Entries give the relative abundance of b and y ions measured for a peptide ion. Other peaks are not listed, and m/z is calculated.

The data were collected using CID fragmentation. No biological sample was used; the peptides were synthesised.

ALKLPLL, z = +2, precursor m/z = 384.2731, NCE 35
    132.102 = 30 <y1>
    185.128 = 29 <b2>
    245.186 = 2 <y2>
    262.184 = 1 <b5²⁺>
    313.223 = 3 <b3>
    318.726 = 13 <b6²⁺>
    342.239 = 9 <y3>
    348.755 = 4 <y6²⁺>
    426.307 = 8 <b4>
    455.323 = 7 <y4>
    523.360 = 8 <b5>
    583.418 = 95 <y5>
    636.444 = 100 <b6>
    696.502 = 3 <y6>

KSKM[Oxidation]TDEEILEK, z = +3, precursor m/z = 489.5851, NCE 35
    147.113 = 5 <y1>
    216.134 = 2 <b2>
    276.155 = 6 <y2>
    344.229 = 1 <b3>
    354.173 = 21 <b6²⁺>
    389.239 = 14 <y3>
    418.695 = 2 <b7²⁺>
    502.324 = 16 <y4>
    539.758 = 10 <b9²⁺>
    596.300 = 10 <b10²⁺>
    626.310 = 9 <y10²⁺>
    631.366 = 16 <y5>
    660.821 = 25 <b11²⁺>
    669.826 = 100 <y11²⁺>
    707.339 = 2 <b6>
    760.409 = 32 <y6>
    875.436 = 4 <y7>
    976.483 = 2 <y8>
    1078.509 = 1 <b9>
    1123.519 = 2 <y9>

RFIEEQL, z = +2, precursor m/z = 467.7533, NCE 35
    132.102 = 1 <y1>
    260.160 = 12 <y2>
    304.177 = 4 <b2>
    338.177 = 10 <b5²⁺>
    389.203 = 11 <y3>
    402.206 = 65 <b6²⁺>
    417.261 = 39 <b3>
    518.246 = 9 <y4>
    546.303 = 49 <b4>
    631.330 = 2 <y5>
    675.346 = 45 <b5>
    803.405 = 100 <b6>

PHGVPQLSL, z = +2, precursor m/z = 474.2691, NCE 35
    219.134 = 40 <y2>
    235.119 = 4 <b2>
    292.140 = 3 <b3>
    308.664 = 4 <b6²⁺>
    332.218 = 9 <y3>
    365.206 = 36 <b7²⁺>
    391.209 = 67 <b4>
    408.722 = 100 <b8²⁺>
    460.277 = 4 <y4>
    488.262 = 3 <b5>
    557.329 = 81 <y5>
    616.320 = 26 <b6>
    656.398 = 1 <y6>
    713.419 = 1 <y7>
    729.404 = 66 <b7>
    816.436 = 15 <b8>

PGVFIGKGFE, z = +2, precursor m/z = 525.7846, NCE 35
    155.081 = 12 <b2>
    254.150 = 38 <b3>
    295.129 = 4 <y2>
    352.150 = 5 <y3>
    378.724 = 3 <b8²⁺>
    399.213 = 1 <y7²⁺>
    401.218 = 38 <b4>
    448.747 = 3 <y8²⁺>
    452.258 = 6 <b9²⁺>
    477.258 = 2 <y9²⁺>
    480.245 = 12 <y4>
    514.302 = 38 <b5>
    537.267 = 73 <y5>
    571.324 = 6 <b6>
    650.351 = 69 <y6>
    699.419 = 16 <b7>
    756.440 = 6 <b8>
    797.419 = 100 <y7>
    896.488 = 22 <y8>
    903.509 = 21 <b9>
    953.509 = 21 <y9>

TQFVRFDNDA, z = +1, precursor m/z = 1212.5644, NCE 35
    632.352 = 4 <b5>
    779.420 = 2 <b6>
    894.447 = 57 <b7>
    983.458 = 2 <y8>
    1008.490 = 4 <b8>
    1123.517 = 100 <b9>

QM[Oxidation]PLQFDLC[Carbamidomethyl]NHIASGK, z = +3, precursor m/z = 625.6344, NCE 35
    276.101 = 4 <b2>
    291.166 = 3 <y3>
    362.203 = 4 <y4>
    363.698 = 1 <y7²⁺>
    443.714 = 3 <y8²⁺>
    475.287 = 2 <y5>
    486.238 = 2 <b4>
    500.256 = 23 <y9²⁺>
    557.769 = 13 <y10²⁺>
    612.346 = 2 <y6>
    614.297 = 16 <b5>
    631.303 = 7 <y11²⁺>
    695.333 = 28 <y12²⁺>
    726.389 = 3 <y7>
    751.875 = 3 <y13²⁺>
    757.350 = 1 <b12²⁺>
    761.365 = 1 <b6>
    792.869 = 5 <b13²⁺>
    800.401 = 100 <y14²⁺>
    836.385 = 1 <b14²⁺>
    864.895 = 4 <b15²⁺>
    876.392 = 2 <b7>
    886.420 = 5 <y8>
    999.504 = 2 <y9>

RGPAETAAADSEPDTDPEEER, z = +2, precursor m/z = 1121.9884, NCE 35
    433.204 = 4 <y3>
    511.262 = 2 <b5>
    659.299 = 100 <y5>
    825.421 = 2 <b9>
    875.374 = 17 <y7>
    940.448 = 48 <b10>
    1027.480 = 2 <b11>
    1087.454 = 12 <y9>
    1156.523 = 14 <b12>
    1303.528 = 29 <y11>
    1368.603 = 26 <b14>
    1584.677 = 75 <b16>
    1732.714 = 1 <y16>
    1810.773 = 1 <b18>
    1939.815 = 2 <b19>

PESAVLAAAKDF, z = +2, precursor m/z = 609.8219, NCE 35
    227.103 = 13 <b2>
    281.113 = 16 <y2>
    311.663 = 2 <y6²⁺>
    314.135 = 9 <b3>
    368.205 = 11 <y7²⁺>
    385.172 = 11 <b4>
    409.208 = 15 <y3>
    417.740 = 3 <y8²⁺>
    453.258 = 4 <y9²⁺>
    469.769 = 6 <b10²⁺>
    480.245 = 32 <y4>
    484.240 = 20 <b5>
    496.774 = 11 <y10²⁺>
    527.282 = 71 <b11²⁺>
    551.282 = 100 <y5>
    561.295 = 15 <y11²⁺>
    597.324 = 16 <b6>
    622.320 = 33 <y6>
    668.361 = 19 <b7>
    735.404 = 43 <y7>
    739.398 = 21 <b8>
    810.436 = 24 <b9>
    834.472 = 16 <y8>
    905.509 = 6 <y9>
    938.531 = 17 <b10>
    992.541 = 32 <y10>
    1053.557 = 8 <b11>
    1121.584 = 5 <y11>

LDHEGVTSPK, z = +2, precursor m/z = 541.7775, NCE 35
    229.118 = 2 <b2>
    244.166 = 7 <y2>
    331.198 = 7 <y3>
    359.193 = 2 <y7²⁺>
    366.177 = 11 <b3>
    427.722 = 100 <y8²⁺>
    432.245 = 8 <y4>
    468.725 = 4 <b9²⁺>
    485.235 = 28 <y9²⁺>
    495.220 = 15 <b4>
    531.314 = 5 <y5>
    552.241 = 2 <b5>
    588.335 = 24 <y6>
    651.310 = 7 <b6>
    717.378 = 25 <y7>
    752.357 = 4 <b7>
    839.389 = 6 <b8>
    854.437 = 7 <y8>
    936.442 = 2 <b9>
    969.464 = 1 <y9>

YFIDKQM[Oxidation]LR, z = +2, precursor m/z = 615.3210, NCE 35
    175.119 = 2 <y1>
    282.152 = 3 <y4²⁺>
    288.203 = 7 <y2>
    311.139 = 69 <b2>
    346.200 = 14 <y5²⁺>
    398.205 = 3 <b6²⁺>
    403.713 = 8 <y6²⁺>
    424.223 = 8 <b3>
    435.238 = 15 <y3>
    460.255 = 75 <y7²⁺>
    528.265 = 5 <b8²⁺>
    533.789 = 49 <y8²⁺>
    539.250 = 39 <b4>
    563.297 = 64 <y4>
    667.345 = 8 <b5>
    691.392 = 73 <y5>
    795.404 = 12 <b6>
    806.419 = 100 <y6>
    919.503 = 76 <y7>
    942.439 = 5 <b7>
    1055.523 = 10 <b8>

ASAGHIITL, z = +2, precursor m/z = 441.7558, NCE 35
    132.102 = 10 <y1>
    159.076 = 4 <b2>
    212.601 = 2 <b5²⁺>
    233.150 = 65 <y2>
    325.685 = 1 <b7²⁺>
    346.234 = 3 <y3>
    362.721 = 12 <y7²⁺>
    376.208 = 25 <b8²⁺>
    406.237 = 4 <y8²⁺>
    424.194 = 19 <b5>
    459.318 = 1 <y4>
    537.278 = 7 <b6>
    650.362 = 100 <b7>
    653.398 = 4 <y6>
    724.435 = 14 <y7>
    751.410 = 63 <b8>
    811.467 = 1 <y8>